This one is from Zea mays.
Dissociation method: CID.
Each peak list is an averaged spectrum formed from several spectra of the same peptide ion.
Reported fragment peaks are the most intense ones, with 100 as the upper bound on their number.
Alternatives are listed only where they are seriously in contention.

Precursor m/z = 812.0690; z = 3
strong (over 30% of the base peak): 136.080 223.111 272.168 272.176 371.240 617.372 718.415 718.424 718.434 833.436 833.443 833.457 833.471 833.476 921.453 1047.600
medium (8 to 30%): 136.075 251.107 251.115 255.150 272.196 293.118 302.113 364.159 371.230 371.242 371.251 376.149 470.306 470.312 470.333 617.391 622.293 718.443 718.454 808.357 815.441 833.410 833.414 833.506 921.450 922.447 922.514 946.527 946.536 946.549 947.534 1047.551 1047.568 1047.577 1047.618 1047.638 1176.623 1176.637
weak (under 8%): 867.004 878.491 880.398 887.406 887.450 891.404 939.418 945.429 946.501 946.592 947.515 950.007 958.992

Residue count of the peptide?
Its length is 20 residues.

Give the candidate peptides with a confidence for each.
YSQKDWLSSYETLDTFVVPR
Estimated confidence: confident

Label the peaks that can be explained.
136.075 = imm Y, 223.111 = a2, 251.107 = b2, 255.150 = y2-NH3, 272.168 = y2, 371.240 = y3, 470.306 = y4, 617.372 = y5, 622.293 = b5, 718.424 = y6, 808.357 = b6, 815.441 = y7-H2O, 833.457 = y7, 921.450 = b7, 922.447 = b7 M+1, 946.536 = y8, 1047.577 = y9, 1176.623 = y10

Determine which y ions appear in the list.
y2, y3, y4, y5, y6, y7, y8, y9 and y10.

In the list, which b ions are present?
b2, b5, b6 and b7.

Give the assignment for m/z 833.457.
m/z 833.457: y7, the last 7 residues (DTFVVPR), charge 1+.